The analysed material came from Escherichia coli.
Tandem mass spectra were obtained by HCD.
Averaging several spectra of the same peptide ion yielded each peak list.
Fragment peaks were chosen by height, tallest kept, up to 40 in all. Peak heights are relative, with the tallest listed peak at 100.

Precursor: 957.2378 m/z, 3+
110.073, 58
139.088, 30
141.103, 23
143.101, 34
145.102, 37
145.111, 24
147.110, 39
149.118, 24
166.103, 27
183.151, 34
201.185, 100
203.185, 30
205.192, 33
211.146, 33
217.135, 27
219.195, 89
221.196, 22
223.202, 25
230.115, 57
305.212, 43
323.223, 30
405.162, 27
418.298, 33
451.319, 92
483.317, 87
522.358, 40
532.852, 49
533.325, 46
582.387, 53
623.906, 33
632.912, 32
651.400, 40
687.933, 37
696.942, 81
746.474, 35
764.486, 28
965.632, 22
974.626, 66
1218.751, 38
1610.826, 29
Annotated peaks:
* 451.319 = y1
* 522.358 = y2
* 651.400 = y3
* 764.486 = y4
* 974.626 = y6
* 1218.751 = y8
* 965.632 = b3
* 483.317 = b3++
* 532.852 = b4++
* 582.387 = b5++
* 632.912 = b6++
* 696.942 = b7++
* 746.474 = b8++
* 623.906 = b6-H2O++
* 687.933 = b7-H2O++
* 183.151 = int. PL-CO
* 211.146 = int. PL
* 230.115 = int. TQ
* 405.162 = int. C(cam)PF
* 305.212 = whole tag
Sequence: (itraq8)-K(itraq8)LDVVTQVC(cam)PFPLIEAK(itraq8)
Assignment confidence: secure, 99%
Modifications: an iTRAQ 8-plex tag on the N-terminus, an iTRAQ 8-plex tag on K1, carbamidomethylation on C9 and an iTRAQ 8-plex tag on K17
Explained intensity: 55%
Backbone bonds with an ion: 12 of 16